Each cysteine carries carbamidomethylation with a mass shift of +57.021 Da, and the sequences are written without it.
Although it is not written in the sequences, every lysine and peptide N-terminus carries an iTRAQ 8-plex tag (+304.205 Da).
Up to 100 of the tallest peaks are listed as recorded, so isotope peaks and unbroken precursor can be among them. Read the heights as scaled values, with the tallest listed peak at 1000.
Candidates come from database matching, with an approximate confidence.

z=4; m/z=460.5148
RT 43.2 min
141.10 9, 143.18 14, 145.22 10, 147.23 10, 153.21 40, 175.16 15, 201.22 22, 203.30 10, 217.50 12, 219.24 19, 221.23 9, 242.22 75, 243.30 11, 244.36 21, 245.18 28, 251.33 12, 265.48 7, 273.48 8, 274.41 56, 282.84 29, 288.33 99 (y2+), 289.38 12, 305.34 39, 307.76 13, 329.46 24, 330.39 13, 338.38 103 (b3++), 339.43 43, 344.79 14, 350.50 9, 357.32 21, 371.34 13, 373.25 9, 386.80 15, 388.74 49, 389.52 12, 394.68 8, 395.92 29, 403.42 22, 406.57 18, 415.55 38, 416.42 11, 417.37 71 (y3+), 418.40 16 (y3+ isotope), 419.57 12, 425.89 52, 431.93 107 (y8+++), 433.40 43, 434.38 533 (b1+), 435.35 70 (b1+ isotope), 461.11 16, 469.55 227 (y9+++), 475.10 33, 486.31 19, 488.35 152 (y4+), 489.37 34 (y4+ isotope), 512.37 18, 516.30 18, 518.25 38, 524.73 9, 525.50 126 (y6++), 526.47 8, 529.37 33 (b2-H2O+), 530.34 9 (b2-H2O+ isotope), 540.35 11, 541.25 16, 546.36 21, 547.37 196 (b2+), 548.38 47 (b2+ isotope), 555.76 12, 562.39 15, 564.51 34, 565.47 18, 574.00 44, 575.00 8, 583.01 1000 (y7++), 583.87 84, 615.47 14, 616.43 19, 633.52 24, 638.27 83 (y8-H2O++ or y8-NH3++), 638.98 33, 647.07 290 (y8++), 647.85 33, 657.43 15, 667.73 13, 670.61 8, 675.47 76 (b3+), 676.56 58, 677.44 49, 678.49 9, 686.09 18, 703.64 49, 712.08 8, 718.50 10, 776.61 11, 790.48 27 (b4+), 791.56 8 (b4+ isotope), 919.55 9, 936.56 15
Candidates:
  ELQDEKAELR, probability 0.99
Chemical formula: C65[13C]14H135N21[15N]2O26 | Precursor error: -3.2 ppm | Cleavages seen: 7 of 9 | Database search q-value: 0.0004 | From protein: RUN and FYVE domain-containing protein 1 (Rufy1, F1LR42) | Position in protein: 594-603 | Measured neutral mass: 1838.030 Da

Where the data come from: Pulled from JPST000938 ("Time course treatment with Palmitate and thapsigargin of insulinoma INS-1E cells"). Organism of origin: Rattus rattus. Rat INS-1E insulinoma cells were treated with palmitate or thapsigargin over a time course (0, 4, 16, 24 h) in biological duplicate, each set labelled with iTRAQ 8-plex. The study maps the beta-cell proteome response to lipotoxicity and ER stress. Conditions of this sample: material: INS-1E insulinoma cells; strain: INS-1E. The protease used was trypsin. Instrument: LTQ Orbitrap Velos, CID. Fragment m/z values are accurate only to about 0.5.